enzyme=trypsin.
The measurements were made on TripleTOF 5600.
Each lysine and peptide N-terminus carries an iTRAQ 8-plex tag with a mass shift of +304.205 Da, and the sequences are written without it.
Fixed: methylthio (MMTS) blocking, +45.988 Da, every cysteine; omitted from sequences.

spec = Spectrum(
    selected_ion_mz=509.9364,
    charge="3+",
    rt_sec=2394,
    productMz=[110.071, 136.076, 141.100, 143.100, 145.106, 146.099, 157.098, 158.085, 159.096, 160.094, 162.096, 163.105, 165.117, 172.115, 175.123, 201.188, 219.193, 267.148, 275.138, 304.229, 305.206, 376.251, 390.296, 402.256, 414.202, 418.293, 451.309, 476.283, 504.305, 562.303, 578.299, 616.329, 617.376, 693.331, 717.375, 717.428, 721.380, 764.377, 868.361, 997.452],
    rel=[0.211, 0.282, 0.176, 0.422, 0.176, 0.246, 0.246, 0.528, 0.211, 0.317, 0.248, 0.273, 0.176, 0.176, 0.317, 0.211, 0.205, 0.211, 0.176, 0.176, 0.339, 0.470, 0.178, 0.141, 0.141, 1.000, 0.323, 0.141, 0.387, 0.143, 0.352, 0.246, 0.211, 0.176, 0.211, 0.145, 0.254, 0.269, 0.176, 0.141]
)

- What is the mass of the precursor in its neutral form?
  Taking the proton mass 1.00728 off the m/z and then multiplying by 3 gives 1526.787 Da.

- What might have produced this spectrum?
  AQLM[Oxidation]ADFQAGR (firm, 99%)

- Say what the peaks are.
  {"b1": 376.25, "b2": 504.31, "y5": 578.30, "y7": 764.38, "y6": 693.33, "y4-NH3": 414.20}

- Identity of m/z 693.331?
  The identity of the m/z 693.331 peak is y6: the last 6 residues (DFQAGR), charge 1+.